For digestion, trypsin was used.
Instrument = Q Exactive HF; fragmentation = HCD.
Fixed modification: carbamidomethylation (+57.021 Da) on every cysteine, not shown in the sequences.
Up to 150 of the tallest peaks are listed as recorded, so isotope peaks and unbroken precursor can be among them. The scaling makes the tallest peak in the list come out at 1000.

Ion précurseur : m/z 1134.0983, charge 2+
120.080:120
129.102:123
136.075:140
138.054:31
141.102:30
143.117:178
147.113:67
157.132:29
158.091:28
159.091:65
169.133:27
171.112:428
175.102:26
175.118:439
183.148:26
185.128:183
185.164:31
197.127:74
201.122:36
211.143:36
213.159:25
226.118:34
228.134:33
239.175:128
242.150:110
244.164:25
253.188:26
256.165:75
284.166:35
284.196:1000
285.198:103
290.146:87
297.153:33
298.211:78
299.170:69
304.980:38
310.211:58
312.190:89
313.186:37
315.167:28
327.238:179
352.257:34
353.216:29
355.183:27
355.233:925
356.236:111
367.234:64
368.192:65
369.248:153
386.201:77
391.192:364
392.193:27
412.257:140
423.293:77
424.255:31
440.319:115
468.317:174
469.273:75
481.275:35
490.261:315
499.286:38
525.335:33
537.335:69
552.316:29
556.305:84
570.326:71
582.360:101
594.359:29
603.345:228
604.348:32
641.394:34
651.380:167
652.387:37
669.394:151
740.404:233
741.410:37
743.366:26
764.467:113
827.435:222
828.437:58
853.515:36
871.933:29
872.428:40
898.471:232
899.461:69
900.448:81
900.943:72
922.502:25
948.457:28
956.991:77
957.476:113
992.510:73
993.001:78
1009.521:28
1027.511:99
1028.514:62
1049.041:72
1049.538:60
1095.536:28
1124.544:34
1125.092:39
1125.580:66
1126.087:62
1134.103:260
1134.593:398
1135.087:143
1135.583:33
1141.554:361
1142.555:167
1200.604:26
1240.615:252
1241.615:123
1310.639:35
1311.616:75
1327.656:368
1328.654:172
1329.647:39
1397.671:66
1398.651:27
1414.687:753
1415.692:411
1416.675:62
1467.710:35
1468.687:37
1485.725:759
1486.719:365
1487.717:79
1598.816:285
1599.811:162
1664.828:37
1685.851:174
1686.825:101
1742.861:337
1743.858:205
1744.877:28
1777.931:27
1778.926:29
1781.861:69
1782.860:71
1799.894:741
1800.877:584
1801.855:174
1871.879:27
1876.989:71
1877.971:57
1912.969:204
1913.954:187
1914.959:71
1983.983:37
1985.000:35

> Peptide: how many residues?
Peptide length = 23 residues.

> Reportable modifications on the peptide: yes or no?
None.

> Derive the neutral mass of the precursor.
It is 2266.182 Da, since (m/z − 1.00728) × 2 gives that value.

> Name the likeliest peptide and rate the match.
AVLALGGSLASSVNEASHLVTDR [confident, 99%]

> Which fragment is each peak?
143.117: a2
157.132: internal LA-CO
158.091: y1-NH3
171.112: b2
175.118: y1
185.128: internal LA
185.164: internal VL-CO
201.122: internal SL
213.159: internal VL
228.134: internal LGG
242.150: internal ALG
284.196: b3
285.198: b3 iso1
290.146: y2
298.211: internal LAL
299.170: internal ALGG
315.167: internal LGGS
327.238: a4
355.233: b4
356.236: b4 iso1
391.192: y3
392.193: y3 iso1
440.319: a5
468.317: b5
490.261: y4
525.335: b6
582.360: b7
603.345: y5
604.348: y5 iso1
641.394: a8
651.380: b8-H2O
652.387: b8-H2O iso1
669.394: b8
740.404: y6
741.410: y6 iso1
743.366: y14(2+)
764.467: b9-H2O
827.435: y7
828.437: y7 iso1
853.515: b10
871.933: y17(2+)
872.428: y17(2+) iso1
898.471: y8
900.448: y18(2+)
900.943: y18(2+) iso1
956.991: y19(2+)
992.510: y20(2+)
1027.511: y9
1028.514: y9 iso1
1049.041: y21(2+)
1049.538: y21(2+) iso1
1125.092: precursor-H2O(2+)
1125.580: precursor-NH3(2+)
1126.087: precursor-NH3(2+) iso1
1134.103: precursor(2+)
1141.554: y10
1142.555: y10 iso1
1240.615: y11
1241.615: y11 iso1
1310.639: y12-NH3
1327.656: y12
1328.654: y12 iso1
1329.647: y12 iso2
1397.671: y13-NH3
1414.687: y13
1415.692: y13 iso1
1467.710: y14-H2O
1468.687: y14-NH3
1485.725: y14
1486.719: y14 iso1
1487.717: y14 iso2
1598.816: y15
1599.811: y15 iso1
1685.851: y16
1742.861: y17
1743.858: y17 iso1
1777.931: b19
1778.926: b19 iso1
1781.861: y18-H2O
1782.860: y18-H2O iso1
1799.894: y18
1876.989: b20
1912.969: y19
1983.983: y20
1985.000: y20 iso1

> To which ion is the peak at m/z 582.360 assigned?
The ion b7 accounts for m/z 582.360: the first 7 residues (AVLALGG), charge 1+.

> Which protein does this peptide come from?
Mediator of DNA damage checkpoint protein 1 (Mdc1, Q5PSV9), residues 1526 to 1548.